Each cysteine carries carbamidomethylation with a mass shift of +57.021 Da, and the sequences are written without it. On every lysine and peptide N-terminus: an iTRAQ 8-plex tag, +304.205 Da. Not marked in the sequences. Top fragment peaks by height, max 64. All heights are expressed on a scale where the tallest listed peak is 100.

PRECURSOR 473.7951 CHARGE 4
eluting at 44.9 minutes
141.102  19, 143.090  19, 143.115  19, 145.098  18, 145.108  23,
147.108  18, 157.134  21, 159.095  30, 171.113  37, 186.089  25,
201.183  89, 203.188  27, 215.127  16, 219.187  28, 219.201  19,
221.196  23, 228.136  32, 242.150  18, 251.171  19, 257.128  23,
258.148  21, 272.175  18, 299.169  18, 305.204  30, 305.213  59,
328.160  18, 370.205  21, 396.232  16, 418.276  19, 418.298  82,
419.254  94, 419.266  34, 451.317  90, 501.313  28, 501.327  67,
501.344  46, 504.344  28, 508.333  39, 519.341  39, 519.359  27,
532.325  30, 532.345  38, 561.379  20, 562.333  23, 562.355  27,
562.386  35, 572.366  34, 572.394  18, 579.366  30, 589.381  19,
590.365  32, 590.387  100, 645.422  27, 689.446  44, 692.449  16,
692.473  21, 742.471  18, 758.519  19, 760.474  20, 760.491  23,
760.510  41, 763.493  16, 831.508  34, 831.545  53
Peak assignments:
590.387: b3
451.317: y1
418.298: b1
501.327: b2-H2O
305.213: cleaved tag
689.446: b4
519.341: b2
562.386: a3
572.366: b3-H2O
831.508: b6
579.366: y2
562.355: y2-NH3
760.491: b5
370.205: int AAIN
242.150: int AVA
299.169: int AIN
742.471: b5-H2O
763.493: y4
692.449: y3
Peptide: LTAVAAINAAIQK - firm
PTMs: only the fixed ones
Molecular formula: C71[13C]14H150N22[15N]2O23
Error: -10.7 ppm
Cleavages seen: 10 of 12
From protein: IQ motif containing GTPase activating protein 1 (IQGAP1, A0ABI7Y4J9)
Protein positions: 389-401
Taxon: Felis catus
Precursor neutral mass: 1891.151 Da

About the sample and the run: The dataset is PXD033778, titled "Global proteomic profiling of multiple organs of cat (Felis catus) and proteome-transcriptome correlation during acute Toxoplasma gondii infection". Material from Felis catus was analysed. Experimental condition: time: 7 days post-infection. Cleaved with trypsin. Mass spectrometer: TripleTOF 5600.